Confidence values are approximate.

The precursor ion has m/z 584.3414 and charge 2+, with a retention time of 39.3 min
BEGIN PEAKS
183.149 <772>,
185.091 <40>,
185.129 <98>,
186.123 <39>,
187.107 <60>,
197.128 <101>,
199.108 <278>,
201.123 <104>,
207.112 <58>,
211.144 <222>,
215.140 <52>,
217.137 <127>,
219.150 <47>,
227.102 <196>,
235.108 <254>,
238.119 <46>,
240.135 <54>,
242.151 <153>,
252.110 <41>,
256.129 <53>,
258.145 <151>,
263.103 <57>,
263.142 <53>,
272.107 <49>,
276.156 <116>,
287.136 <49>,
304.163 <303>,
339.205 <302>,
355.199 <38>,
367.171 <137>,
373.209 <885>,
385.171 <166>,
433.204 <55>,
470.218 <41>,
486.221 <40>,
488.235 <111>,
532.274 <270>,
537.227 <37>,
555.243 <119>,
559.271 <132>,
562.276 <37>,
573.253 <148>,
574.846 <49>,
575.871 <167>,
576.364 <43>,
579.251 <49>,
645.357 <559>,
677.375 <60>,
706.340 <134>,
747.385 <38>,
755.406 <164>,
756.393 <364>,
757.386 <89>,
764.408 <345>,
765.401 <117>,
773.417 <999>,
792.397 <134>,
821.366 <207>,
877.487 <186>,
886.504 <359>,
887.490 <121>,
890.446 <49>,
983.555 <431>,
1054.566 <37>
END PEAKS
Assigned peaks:
* 304.16 = y2 +ER
* 433.20 = y3 +E
* 532.27 = y4 +V
* 645.36 = y5 +I
* 773.42 = y6 +Q
* 886.50 = y7 +I
* 983.56 = y8 +P
* 185.13 = b2 +IA
* 287.14 = y2-NH3
* 755.41 = y6-H2O
* 756.39 = y6-NH3
* 339.21 = int(PIQ)
Possible identities:
1. IAPIQIVEER (confidence 99%)
Modifications: none; Monoisotopic mass: 1166.6659 Da; Precursor error: +2.0 ppm; Matched intensity: 37%; Bonds covered: 7 of 9; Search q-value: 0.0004; Specificity: one end was not made by the enzyme; Residues the ladder does not order: I1-A2, E9-R10

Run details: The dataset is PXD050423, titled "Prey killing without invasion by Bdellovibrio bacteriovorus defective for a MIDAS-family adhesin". Conditions of this sample: organism: Escherichia coli prey with Bdellovibrio bacteriovorus predator; strain: B. bacteriovorus HD100 Δbd0875 on E. coli S17-1; material: empty bdelloplasts enriched by Percoll gradient; genotype: predator deletion of bd0875 (MIDAS adhesin). Protease: trypsin. MS2 spectra: HCD, acquired on Q Exactive.